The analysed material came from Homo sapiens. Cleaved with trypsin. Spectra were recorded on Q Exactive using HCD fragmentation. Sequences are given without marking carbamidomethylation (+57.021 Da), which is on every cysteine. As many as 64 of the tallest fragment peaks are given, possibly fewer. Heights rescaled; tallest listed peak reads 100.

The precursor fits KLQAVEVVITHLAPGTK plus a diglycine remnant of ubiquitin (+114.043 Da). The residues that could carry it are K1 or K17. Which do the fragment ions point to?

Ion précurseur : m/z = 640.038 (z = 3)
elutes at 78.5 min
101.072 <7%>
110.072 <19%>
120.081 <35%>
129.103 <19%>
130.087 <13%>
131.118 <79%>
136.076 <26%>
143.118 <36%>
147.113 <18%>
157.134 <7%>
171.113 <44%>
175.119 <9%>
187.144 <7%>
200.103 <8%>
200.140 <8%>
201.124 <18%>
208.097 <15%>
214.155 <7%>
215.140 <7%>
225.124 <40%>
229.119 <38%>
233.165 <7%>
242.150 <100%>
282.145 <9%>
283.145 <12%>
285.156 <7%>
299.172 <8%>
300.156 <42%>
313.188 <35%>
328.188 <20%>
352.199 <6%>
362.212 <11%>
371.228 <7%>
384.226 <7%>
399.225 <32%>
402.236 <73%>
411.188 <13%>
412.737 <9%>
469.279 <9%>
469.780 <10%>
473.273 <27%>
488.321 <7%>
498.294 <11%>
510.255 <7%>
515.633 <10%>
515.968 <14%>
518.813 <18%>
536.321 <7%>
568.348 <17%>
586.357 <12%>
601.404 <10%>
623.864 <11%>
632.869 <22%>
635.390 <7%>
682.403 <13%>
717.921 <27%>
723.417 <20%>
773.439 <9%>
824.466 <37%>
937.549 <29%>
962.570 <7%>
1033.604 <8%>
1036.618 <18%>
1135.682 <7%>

Take y4 at 402.236, y8 at 824.466 and y9 at 937.549: this evidence fits K1 and not K17. Localized to K1: K[+114.0429]LQAVEVVITHLAPGTK.

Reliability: 90%
Peak annotations:
101.072 Q immonium
110.072 H immonium
129.103 y1-H2O
130.087 y1-NH3
147.113 y1
282.145 int AVE-H2O
299.172 int QAV
300.156 int AVE
313.188 int LQA
328.188 int VEV
352.199 int ITH
362.212 y7 2+
384.226 y4-H2O
399.225 int AVEV
402.236 y4
412.737 y8 2+
469.279 y9 2+
469.780 y9 2+ isotope
473.273 y5
518.813 y10 2+
568.348 y11 2+
586.357 y6
623.864 y12-H2O 2+
632.869 y12 2+
682.403 y13 2+
717.921 y14 2+
723.417 y7
773.439 y15-NH3 2+
824.466 y8
937.549 y9
1036.618 y10
1135.682 y11